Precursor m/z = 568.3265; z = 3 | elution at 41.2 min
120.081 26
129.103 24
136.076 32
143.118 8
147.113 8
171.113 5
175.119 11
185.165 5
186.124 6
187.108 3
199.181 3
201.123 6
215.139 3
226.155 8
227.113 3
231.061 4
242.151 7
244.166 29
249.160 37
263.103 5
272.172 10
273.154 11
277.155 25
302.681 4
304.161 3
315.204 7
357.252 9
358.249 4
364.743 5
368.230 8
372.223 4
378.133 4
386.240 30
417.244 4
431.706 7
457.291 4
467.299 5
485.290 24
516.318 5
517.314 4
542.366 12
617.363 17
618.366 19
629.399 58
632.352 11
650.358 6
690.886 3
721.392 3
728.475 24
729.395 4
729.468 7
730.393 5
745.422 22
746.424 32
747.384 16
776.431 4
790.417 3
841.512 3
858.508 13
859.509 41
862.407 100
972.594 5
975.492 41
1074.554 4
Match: SRQLFDDLVSGKLPK [near certain]
Formula: C76H127N21O23; Theoretical neutral mass: 1701.9414 Da; Precursor error: +9.6 ppm; Cleavages seen: 10 of 14; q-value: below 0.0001; Measured neutral mass: 1701.958 Da; Order not fixed by the main ion series: S1-L4, G11-K12
Labelled peaks:
- y1, 147.113
- y2, 244.166
- y3, 357.252
- y5, 542.366
- y6, 629.399
- y6^2+, 315.204
- y7, 728.475
- y7^2+, 364.743
- b4, 485.290
- b5, 632.352
- b6, 747.384
- b7, 862.407
- b7^2+, 431.706
- b8, 975.492
- b9, 1074.554
- b13^2+, 730.393
- y1-18, 129.103
- y2-18, 226.155
- b2-17, 227.113
- b13-18^2+, 721.392
- a4, 457.291
- int. GK, 186.124
- int. VS, 187.108
- int. DD, 231.061
- int. QL, 242.151
- int. FD, 263.103
- int. SGK, 273.154
- int. VSGK, 372.223
- int. FDD, 378.133
- int. SGKL, 386.240
- imm(F), 120.081

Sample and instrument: Source organism: Burkholderia sp. H5.7(2011). Cell pellets lysed in SDS buffer with freeze-thaw and bead beating; SDS-PAGE lanes cut into four sections, in-gel trypsin digestion; nanoLC C18 60 min gradient, Q Exactive HF data-dependent MS/MS; three technical replicates. Sample conditions: strain: SRS-46; genome: SAMN08567954; material: cells; treatment: untreated (no uranium); dose: 0 µM uranium; time: 1 day; medium: 4 M medium with 0.04% yeast extract. Proteolytic enzyme: trypsin.